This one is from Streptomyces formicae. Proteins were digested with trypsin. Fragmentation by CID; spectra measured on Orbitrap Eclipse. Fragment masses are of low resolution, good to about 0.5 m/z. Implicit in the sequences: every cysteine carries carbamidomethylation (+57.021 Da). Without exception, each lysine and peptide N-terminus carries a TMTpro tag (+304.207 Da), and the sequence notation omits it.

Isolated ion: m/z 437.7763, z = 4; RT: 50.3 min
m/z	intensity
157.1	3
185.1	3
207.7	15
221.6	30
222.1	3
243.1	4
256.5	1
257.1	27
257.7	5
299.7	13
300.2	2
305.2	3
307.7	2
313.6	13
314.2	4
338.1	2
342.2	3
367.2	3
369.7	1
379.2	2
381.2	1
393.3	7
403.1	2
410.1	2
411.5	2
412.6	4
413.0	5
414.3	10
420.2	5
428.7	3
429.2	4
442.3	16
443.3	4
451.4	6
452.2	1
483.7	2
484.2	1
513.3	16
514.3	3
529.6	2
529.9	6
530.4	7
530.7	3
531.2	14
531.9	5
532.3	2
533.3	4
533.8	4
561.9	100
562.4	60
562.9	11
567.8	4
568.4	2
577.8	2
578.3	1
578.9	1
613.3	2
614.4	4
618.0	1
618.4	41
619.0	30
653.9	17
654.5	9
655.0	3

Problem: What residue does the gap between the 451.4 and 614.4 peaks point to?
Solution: Difference 163.0, in line with tyrosine (Y) (residue mass 163.1).

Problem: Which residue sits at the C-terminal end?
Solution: It is lysine (K).

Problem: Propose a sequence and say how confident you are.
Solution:
1. HALGVRPVYK: 99%

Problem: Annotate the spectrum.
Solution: 221.6 b1^2 | 257.1 b2^2 | 313.6 b3^2 or b6^3 | 414.3 a1 | 442.3 b1 | 443.3 b1 13C | 451.4 y1 | 452.2 y1 13C | 513.3 b2 | 514.3 b2 13C | 561.9 y7^2 | 614.4 y2 | 618.4 y8^2 | 653.9 y9^2